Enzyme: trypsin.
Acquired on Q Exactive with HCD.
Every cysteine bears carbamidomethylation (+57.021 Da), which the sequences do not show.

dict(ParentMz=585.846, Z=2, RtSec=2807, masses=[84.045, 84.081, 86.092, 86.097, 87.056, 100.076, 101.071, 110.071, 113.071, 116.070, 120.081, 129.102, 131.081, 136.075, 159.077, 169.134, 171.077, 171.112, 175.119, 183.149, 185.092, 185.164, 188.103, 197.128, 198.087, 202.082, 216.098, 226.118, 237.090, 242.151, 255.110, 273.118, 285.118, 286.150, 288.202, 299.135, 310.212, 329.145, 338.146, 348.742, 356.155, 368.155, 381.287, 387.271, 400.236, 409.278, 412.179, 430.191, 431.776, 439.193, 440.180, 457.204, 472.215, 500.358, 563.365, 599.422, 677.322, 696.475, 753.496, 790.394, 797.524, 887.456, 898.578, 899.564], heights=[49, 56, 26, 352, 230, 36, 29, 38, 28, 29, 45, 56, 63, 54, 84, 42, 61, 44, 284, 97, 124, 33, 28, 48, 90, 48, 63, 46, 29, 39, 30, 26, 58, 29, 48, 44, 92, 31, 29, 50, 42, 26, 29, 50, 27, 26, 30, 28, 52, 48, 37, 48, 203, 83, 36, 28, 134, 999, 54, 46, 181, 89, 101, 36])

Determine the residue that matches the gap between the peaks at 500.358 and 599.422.
A residue mass of 99.068, that of valine (V), matches the observed gap of 99.064.

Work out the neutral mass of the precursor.
That works out to 1169.677 Da: (m/z − 1.00728) × 2.

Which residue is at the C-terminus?
The residue is arginine (R).

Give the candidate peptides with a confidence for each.
* ASNTTPVLVLR (confident)

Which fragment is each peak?
175.119 y1, 288.202 y2, 387.271 y3, 500.358 y4, 599.422 y5, 696.475 y6, 348.742 y6++, 797.524 y7, 898.578 y8, 159.077 b2, 273.118 b3, 255.110 b3-H2O, 356.155 b4-H2O, 457.204 b5-H2O, 131.081 a2, 169.134 int(PV-CO), 188.103 int(NT-CO), 197.128 int(PV), 198.087 int(NT-H2O), 202.082 int(SN), 216.098 int(NT), 310.212 int(PVL), 409.278 int(PVLV), 86.097 immonium L/I, 87.056 immonium N

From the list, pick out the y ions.
y1, y2, y3, y4, y5, y6, y7 and y8.